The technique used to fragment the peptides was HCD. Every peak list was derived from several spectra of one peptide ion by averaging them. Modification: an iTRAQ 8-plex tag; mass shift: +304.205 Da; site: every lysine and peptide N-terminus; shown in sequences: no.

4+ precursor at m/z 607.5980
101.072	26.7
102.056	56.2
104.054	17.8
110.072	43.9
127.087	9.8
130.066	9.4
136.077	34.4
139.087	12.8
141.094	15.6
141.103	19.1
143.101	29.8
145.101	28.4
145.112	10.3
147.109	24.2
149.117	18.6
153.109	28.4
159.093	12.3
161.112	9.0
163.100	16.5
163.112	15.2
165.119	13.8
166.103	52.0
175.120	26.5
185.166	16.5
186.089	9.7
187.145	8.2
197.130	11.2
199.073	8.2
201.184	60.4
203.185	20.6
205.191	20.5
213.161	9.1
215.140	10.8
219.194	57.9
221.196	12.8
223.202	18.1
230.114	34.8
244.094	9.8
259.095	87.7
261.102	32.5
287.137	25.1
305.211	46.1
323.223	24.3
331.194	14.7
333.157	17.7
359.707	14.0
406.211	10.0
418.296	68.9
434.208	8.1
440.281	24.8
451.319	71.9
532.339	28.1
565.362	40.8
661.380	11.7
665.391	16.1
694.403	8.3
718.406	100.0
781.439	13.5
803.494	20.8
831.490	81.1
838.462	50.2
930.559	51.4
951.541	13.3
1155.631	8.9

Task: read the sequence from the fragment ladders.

The precursor appears at m/z 607.5980 with charge 4+; its neutral mass is 2426.363 Da.

Start at 19.018 (water plus a proton) and follow the y series from the C-terminus:
y1 451.319: +432.301 = K(+304.21)
y2 565.362: +114.043 = N
y3 694.403: +129.041 = E
y4 781.439: +87.036 = S
y5 838.462: +57.023 = G
y6 951.541: +113.079 = L/I
y8 1155.631: +204.090 = perhaps F + G (order unknown)
Subtract the last y ion from the whole peptide (MH+): 1271.74 = a stretch of undetermined residues

b ladder as read from the N-terminus, with a proton (1.007) as the base:
b1 418.296: +417.289 = L/I with the terminal +304.21
b2 532.339: +114.043 = N
b3 661.380: +129.041 = E
b4 718.406: +57.026 = G
b5 831.490: +113.084 = L/I
b6 930.559: +99.069 = V

From b 930.559, y 1155.631 and the neutral mass: 342.19 = perhaps R + W (order unknown)

That gives LNEGLV[342.19][204.090]LGSENK; these steps do not settle the rest. Read L as L or I.

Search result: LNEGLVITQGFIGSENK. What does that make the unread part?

342.19: ITQ, 342.190 by calculation
204.090: GF, 204.090 by calculation
Total: 2426.363 Da calculated, 2426.363 Da from the precursor.

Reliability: 99%
Marked peaks:
- 101.072: Imm-Q
- 102.056: Imm-E
- 287.137: int TQG
- 305.211: whole tag
- 333.157: int QGF
- 418.296: b1
- 434.208: int TQGF
- 451.319: y1
- 532.339: b2
- 565.362: y2
- 661.380: b3
- 694.403: y3
- 718.406: b4
- 781.439: y4
- 803.494: a5
- 831.490: b5
- 838.462: y5
- 930.559: b6
- 951.541: y6
- 1155.631: y8